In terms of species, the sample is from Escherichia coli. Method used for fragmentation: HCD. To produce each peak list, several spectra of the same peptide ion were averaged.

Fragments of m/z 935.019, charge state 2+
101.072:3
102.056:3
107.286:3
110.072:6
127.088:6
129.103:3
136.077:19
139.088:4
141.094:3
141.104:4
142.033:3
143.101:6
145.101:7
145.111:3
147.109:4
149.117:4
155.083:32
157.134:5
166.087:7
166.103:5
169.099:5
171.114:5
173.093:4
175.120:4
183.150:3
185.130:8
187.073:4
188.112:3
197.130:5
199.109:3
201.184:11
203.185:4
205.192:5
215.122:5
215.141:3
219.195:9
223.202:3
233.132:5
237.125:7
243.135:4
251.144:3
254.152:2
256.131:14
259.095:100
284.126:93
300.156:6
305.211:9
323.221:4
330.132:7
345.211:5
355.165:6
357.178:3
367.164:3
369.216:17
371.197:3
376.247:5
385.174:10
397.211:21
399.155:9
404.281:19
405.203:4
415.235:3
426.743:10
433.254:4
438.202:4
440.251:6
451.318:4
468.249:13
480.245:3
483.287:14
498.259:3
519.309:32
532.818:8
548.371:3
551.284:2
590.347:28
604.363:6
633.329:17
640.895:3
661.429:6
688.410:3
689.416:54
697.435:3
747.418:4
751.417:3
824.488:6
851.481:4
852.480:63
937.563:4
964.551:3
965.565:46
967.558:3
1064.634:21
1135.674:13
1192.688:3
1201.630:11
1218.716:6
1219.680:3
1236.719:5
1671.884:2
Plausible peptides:
- [iTRAQ8plex]-VDAVYIVATPGEIAF	0.99
Modifications: an iTRAQ 8-plex tag on the N-terminus
Calculated mass: 1868.0238 Da
Matched intensity: 54%
Source protein: Penicillin-binding protein activator LpoA (lpoA, P45464)
Taxon: Escherichia coli
Interpreted peaks:
ion	m/z
Imm-E	102.06
Imm-Y	136.08
y1	166.09
y2	237.13
int(TPG)	256.13
int(PGE)	284.13
int(GEI)	300.16
cleaved tag	305.21
int(VATP)	369.22
int(GEIA)	371.20
int(TPGE)	385.17
int(PGEI)	397.21
b1	404.28
int(PGEIA)	468.25
b2	519.31
b3	590.35
y6	633.33
a4	661.43
b4	689.42
a5	824.49
b5	852.48
a6	937.56
b6	965.57
b7	1064.63
b8	1135.67
b9-H2O	1218.72
b9	1236.72